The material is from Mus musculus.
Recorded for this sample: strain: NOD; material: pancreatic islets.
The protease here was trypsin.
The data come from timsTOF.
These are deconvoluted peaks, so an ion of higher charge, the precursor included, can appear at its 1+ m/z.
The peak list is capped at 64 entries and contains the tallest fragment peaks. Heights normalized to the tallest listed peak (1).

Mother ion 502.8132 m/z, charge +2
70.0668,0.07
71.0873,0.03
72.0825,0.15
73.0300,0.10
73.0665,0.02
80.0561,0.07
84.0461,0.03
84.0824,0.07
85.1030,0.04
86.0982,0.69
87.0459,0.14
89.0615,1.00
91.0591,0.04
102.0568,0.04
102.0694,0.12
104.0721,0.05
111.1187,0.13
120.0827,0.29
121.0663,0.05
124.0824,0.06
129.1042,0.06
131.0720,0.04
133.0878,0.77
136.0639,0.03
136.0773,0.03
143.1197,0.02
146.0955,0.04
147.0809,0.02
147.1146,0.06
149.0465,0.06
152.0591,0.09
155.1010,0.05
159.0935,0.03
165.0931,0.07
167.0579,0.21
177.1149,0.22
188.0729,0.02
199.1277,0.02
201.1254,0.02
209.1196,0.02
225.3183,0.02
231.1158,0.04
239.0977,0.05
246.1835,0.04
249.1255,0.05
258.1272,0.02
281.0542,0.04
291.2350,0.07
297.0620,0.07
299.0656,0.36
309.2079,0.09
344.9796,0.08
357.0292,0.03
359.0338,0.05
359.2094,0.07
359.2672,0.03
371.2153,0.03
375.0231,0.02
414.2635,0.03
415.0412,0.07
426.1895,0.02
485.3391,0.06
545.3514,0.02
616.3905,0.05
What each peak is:
y1	147.1146
y2	246.1835
y3	359.2672
b2-H2O	258.1272
b3-H2O	371.2153
imm. V	72.0825
imm. L/I	86.0982
Sequence: KM(ox)LKEIVK
Match probability: 0.85
Mods: oxidation on M2
Monoisotopic mass: 1003.6100 Da
Share of listed intensity explained: 16%
Backbone bonds with an ion: 3 of 7
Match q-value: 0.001
Observed mass: 1003.612 Da
Order not shown by the fragments: K1-E5